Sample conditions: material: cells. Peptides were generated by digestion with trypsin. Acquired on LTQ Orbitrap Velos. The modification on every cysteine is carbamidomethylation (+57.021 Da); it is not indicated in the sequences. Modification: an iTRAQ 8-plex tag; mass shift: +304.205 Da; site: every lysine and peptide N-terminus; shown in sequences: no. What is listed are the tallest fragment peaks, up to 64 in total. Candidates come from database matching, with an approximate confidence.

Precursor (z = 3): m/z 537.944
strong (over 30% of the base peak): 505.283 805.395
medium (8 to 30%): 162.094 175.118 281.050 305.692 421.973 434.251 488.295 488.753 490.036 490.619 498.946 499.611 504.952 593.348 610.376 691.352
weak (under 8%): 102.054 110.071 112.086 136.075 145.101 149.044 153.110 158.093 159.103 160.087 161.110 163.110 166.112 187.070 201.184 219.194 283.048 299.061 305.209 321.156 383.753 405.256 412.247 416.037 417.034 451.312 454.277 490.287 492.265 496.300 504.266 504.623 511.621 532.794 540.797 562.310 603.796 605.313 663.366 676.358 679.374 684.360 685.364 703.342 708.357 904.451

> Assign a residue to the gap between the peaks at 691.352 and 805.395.
The gap equals 114.043 and corresponds to asparagine (N), which has a residue mass of 114.043.

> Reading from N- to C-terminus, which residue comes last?
It is arginine (R).

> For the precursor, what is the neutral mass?
First m/z − 1.00728, then × 3: 1610.810 Da.

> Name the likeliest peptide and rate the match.
1) EAGENVPLS[Phospho]RR: 99%

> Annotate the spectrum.
102.054 immonium E
112.086 immonium R-NH3
158.093 y1-NH3
166.112 y2^2
175.118 y1
187.070 int GE
305.209 cleaved tag
305.692 y5-H3PO4^2
412.247 y7-H3PO4^2
434.251 b1
505.283 b2
540.797 y10-H3PO4^2
562.310 b3
610.376 y5-H3PO4
691.352 b4
708.357 y5
805.395 b5
904.451 b6

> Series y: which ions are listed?
y1, y2 and y5.